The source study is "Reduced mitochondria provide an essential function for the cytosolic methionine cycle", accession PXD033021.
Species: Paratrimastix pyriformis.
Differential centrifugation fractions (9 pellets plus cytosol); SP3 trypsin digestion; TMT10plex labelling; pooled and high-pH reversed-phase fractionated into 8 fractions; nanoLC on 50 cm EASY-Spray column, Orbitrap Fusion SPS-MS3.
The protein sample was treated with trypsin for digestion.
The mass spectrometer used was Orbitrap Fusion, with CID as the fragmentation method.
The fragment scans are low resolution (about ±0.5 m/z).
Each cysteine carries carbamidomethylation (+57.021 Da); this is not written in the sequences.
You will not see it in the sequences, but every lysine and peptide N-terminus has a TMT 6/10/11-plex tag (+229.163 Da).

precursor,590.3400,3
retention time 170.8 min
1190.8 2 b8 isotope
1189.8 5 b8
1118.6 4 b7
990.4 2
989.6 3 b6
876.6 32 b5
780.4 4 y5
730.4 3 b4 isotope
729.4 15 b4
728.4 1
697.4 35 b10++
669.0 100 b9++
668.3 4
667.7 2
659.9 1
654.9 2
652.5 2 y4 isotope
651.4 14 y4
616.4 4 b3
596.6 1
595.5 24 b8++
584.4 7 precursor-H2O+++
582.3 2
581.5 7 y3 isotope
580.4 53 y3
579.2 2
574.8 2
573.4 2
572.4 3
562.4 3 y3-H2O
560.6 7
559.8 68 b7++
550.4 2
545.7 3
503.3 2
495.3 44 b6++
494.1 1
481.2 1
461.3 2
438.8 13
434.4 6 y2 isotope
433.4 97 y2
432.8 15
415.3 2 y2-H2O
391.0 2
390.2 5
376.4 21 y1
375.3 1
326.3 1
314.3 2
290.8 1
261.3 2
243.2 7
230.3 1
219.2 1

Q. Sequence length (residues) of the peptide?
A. The peptide has 11 residues.

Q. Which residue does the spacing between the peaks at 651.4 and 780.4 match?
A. The gap equals 129.0 and corresponds to glutamate (E), which has a residue mass of 129.0.

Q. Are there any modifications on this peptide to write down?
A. No, there is none to report.

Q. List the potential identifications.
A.
  EWALFLEAFGK: confident

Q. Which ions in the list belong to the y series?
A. y1, y2, y3, y4 and y5.

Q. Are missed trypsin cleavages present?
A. No missed sites.

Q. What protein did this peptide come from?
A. Narbonolide/10-deoxymethynolide synthase PikA1 (PAPYR_8948, A0ABQ8U9J5), residues 3690 to 3700.